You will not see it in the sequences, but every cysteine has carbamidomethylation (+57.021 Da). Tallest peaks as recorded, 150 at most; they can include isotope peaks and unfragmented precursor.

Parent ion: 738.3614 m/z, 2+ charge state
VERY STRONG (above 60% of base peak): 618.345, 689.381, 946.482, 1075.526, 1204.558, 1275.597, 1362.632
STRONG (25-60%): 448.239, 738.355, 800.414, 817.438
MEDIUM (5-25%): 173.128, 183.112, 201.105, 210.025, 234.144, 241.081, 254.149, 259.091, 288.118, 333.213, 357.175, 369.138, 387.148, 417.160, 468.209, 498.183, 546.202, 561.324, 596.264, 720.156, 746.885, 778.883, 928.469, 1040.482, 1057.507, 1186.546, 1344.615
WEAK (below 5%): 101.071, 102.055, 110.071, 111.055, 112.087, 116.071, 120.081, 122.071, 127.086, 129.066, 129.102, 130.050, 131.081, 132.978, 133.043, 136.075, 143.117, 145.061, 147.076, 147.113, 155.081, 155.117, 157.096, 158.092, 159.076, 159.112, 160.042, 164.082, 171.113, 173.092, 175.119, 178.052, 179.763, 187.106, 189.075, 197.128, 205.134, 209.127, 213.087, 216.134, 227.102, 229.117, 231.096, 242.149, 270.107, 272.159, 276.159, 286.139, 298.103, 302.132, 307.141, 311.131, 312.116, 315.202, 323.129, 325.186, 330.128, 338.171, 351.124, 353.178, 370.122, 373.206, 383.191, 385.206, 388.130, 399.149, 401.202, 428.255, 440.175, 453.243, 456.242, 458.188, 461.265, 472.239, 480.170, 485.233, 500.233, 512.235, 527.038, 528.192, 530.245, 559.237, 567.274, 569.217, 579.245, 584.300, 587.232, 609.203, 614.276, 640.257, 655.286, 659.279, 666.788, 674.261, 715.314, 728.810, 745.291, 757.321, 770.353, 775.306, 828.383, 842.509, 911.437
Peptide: ISAEEEQAGLDVSK (confident, 99%)
Modified residues: none
Chemical formula: C61H102N16O26
Observed mass: 1474.708 Da
Order not fixed by the main ion series: none
Peak labels: 1362.632 (y13); 1075.526 (y10); 946.482 (y9); 689.381 (y7); 618.345 (y6); 1275.597 (y12); 1204.558 (y11); 800.414 (y8-NH3); 817.438 (y8); 448.239 (y4); 1186.546 (y11-H2O); 928.469 (y9-H2O); 1057.507 (y10-H2O); 254.149 (b3-H2O); 1344.615 (y13-H2O); 234.144 (y2); 333.213 (y3); 183.112 (b2-H2O); 561.324 (y5); 417.160 (internal SAEE); 259.091 (internal EE); 288.118 (internal SAE); 357.175 (internal AGLD); 173.128 (a2); 369.138 (internal EEQ-H2O); 387.148 (internal EEQ); 241.081 (internal EE-H2O); 286.139 (internal GLD); 330.128 (internal AEE); 159.076 (internal SA); 401.202 (b4); 458.188 (internal EEQA); 147.113 (y1); 272.159 (b3); 373.206 (a4); 385.206 (internal GLDV); 129.102 (y1-H2O); 216.134 (y2-H2O); 530.245 (b5); 131.081 (internal SA-CO); 512.235 (b5-H2O); 270.107 (internal SAE-H2O); 231.096 (internal EE-CO); 187.106 (internal VS); 312.116 (internal AEE-H2O); 102.055 (immonium E); 242.149 (internal AGL); 383.191 (b4-H2O); 302.132 (internal DVS); 315.202 (y3-H2O); 101.071 (immonium Q); 171.113 (internal GL); 229.117 (internal LD); 129.066 (internal AG); 143.117 (internal GL-CO); 159.112 (internal VS-CO)

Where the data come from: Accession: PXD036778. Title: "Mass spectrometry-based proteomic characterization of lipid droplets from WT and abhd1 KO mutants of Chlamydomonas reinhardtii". Sample: Chlamydomonas reinhardtii. Recorded for this sample: material: isolated lipid droplets; treatment: nitrogen starvation; genotype: abhd1-1 knockout. Proteolysis: trypsin. Source instrument: Q Exactive HF.